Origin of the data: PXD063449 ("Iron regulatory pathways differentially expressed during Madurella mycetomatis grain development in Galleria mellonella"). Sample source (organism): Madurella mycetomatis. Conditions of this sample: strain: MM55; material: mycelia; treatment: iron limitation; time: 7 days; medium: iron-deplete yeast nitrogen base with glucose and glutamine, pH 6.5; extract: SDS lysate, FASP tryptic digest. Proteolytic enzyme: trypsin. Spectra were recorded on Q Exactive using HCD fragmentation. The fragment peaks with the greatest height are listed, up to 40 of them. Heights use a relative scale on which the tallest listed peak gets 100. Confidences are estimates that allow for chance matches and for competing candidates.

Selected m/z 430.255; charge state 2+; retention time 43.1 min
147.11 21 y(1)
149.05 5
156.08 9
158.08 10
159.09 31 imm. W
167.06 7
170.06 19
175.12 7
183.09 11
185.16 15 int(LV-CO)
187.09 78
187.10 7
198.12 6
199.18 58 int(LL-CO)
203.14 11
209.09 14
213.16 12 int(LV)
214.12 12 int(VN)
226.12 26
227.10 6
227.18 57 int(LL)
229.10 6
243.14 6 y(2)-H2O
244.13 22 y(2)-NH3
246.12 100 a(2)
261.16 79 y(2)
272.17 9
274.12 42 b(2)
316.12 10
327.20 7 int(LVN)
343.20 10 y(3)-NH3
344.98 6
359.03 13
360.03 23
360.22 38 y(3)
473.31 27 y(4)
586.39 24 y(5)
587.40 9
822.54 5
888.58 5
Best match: SWLLVNK
Probability correct: 0.99
Modified residues: none | Molecular formula: C41H66N10O10 | Monoisotopic mass: 858.4963 Da | Matched intensity: 65% | Bonds covered: 5 of 6 | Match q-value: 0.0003 | Organism: Madurella mycetomatis | Observed mass: 858.495 Da | Order not shown by the fragments: S1-W2